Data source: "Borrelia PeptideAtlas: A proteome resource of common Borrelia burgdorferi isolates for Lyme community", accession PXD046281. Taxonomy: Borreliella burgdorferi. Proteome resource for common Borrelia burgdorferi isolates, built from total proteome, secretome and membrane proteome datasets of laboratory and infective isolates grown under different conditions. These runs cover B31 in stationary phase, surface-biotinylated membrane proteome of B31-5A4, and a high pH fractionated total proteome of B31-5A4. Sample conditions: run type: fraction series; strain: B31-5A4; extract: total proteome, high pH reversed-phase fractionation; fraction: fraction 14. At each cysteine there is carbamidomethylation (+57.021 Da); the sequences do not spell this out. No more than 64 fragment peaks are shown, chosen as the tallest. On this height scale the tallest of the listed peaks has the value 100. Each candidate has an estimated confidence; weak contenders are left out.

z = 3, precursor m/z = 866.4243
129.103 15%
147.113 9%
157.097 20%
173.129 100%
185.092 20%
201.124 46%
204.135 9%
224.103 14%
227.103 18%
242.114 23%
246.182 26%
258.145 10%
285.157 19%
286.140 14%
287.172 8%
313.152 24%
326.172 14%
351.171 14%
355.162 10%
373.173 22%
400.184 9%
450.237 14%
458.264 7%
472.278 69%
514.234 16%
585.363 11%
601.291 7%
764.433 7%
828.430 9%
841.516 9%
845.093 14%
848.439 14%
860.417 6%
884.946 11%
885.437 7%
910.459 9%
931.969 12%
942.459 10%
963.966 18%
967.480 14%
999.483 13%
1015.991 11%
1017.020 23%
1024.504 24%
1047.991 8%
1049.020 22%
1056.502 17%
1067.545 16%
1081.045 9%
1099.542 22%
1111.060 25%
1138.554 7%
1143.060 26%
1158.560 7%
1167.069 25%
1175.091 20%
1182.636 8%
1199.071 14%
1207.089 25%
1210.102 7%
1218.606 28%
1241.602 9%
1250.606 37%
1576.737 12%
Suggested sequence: PSGASTGINEAVELRDGDKSVYM(+15.99)GK (0.99)
Modifications: oxidation on M23
Theoretical neutral mass: 2596.2439 Da
Explained intensity: 48%
Backbone bonds with an ion: 12 of 24
Order taken from the database: G7-I8, N9-D18, K19-V21
Interpreted peaks: y1-H2O (129.103); y1 (147.113); a2 (157.097); b2 (185.092); y2 (204.135); b3-H2O (224.103); b3 (242.114); a4 (285.157); y3-CH4SO (287.172); b4 (313.152); y3 (351.171); b5 (400.184); y4-CH4SO (450.237); y4 (514.234); y7-CH4SO (764.433); y7 (828.430); parent-CH4SO+++ (845.093); parent-H2O+++ (860.417); y17-CH4SO++ (931.969); y17++ (963.966); y19-CH4SO++ (1017.020); y19++ (1049.020); y20-CH4SO++ (1067.545); y20++ (1099.542); y21-CH4SO++ (1111.060); y21++ (1143.060); y23-CH4SO++ (1175.091); y23++ (1207.089); y24-CH4SO++ (1218.606); y24-H2O++ (1241.602); y24++ (1250.606)